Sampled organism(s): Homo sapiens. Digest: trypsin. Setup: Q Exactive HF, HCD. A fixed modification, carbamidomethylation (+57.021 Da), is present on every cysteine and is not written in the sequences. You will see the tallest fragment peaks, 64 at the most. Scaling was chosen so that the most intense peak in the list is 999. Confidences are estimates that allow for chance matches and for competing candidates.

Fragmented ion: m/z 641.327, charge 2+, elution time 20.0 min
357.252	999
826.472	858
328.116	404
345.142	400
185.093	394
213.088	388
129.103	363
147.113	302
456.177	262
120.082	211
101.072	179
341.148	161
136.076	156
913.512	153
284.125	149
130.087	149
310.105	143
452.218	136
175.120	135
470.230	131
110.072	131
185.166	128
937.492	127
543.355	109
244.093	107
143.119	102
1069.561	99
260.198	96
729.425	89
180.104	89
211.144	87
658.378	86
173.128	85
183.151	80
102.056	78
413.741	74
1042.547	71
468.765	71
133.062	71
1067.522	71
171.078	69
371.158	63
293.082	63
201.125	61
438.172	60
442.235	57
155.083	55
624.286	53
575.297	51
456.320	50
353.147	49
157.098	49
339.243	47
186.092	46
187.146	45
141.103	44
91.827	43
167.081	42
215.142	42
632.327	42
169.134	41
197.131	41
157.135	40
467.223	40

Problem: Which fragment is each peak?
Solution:
  357.252 y3
  826.472 y8
  328.116 b3
  185.093 a2
  213.088 b2
  129.103 y1-H2O
  147.113 y1
  456.177 b4
  101.072 Imm-Q
  341.148 PDQ internal
  284.125 PAD internal
  130.087 y1-NH3
  310.105 b3-H2O
  470.230 PADSV internal
  937.492 y9-NH3
  543.355 y5
  244.093 DQ internal
  1069.561 y10
  260.198 y2
  729.425 y7
  211.144 PL internal
  658.378 y6
  183.151 PL-CO internal
  413.741 y8(2+)
  468.765 y9-H2O(2+)
  371.158 PADS internal
  438.172 b4-H2O
  575.297 y11-NH3(2+)
  456.320 y4
  339.243 y3-H2O
  632.327 parent-H2O(2+)
  169.134 VP-CO internal
  197.131 VP internal

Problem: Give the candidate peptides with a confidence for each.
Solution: DPDQPADSVPLK [confident]